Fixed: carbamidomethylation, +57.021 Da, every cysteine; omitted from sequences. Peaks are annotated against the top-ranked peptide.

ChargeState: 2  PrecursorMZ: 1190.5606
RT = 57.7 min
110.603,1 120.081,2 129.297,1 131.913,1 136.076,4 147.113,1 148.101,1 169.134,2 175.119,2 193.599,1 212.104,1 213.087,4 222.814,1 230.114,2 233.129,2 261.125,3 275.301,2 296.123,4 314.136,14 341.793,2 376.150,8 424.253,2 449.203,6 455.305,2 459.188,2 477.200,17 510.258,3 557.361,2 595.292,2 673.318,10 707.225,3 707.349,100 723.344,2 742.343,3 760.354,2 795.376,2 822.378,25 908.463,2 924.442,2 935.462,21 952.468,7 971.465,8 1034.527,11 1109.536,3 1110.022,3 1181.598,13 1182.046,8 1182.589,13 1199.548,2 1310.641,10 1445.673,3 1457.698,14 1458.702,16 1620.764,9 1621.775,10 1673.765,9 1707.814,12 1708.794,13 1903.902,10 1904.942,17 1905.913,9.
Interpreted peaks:
ion	m/z
y1+ +R	175.119
y6+	707.349
y7+ +D	822.378
y8+ +I	935.462
y9+ +V	1034.527
y10+ +F	1181.598
y11+ +E	1310.641
y12+ +F	1457.698
y13+ +Y	1620.764
y14+ +S	1707.814
y16+ +PV	1903.902
y16++	952.468
b2+ +YP	261.125
b3+ +D	376.150
b4+ +T	477.200
b6+ +PV	673.318
b7+ +S	760.354
b12+	1445.673
b14+ +ID	1673.765
b4-H2O+	459.188
b7-H2O+	742.343
a2+	233.129
a4+	449.203
parent-NH3++	1182.046
internal-PN	212.104
internal-PD	213.087
internal-PDT-H2O	296.123
internal-PDT	314.136
internal-PDTPV	510.258
immonium F	120.081
immonium Y	136.076
y12+ isotope	1458.702
y13+ isotope	1621.775
First choice: YPDTPVSYFEFVIDPNSFSR - 99%
PTMs: none
Theoretical neutral mass: 2379.1059 Da
Precursor error: +0.3 ppm
Matched intensity: 78%
Cleavages seen: 13 of 19
From protein: EP300-interacting inhibitor of differentiation 3 (EID3, Q8N140)
Residues: 235-254
Organism: Homo sapiens
Neutral mass: 2379.107 Da
Stretches of unproven order: Y1-P2, P5-V6, P15-S19

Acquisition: The material is from Homo sapiens. Proteolysis: trypsin. MS/MS fragmentation: HCD.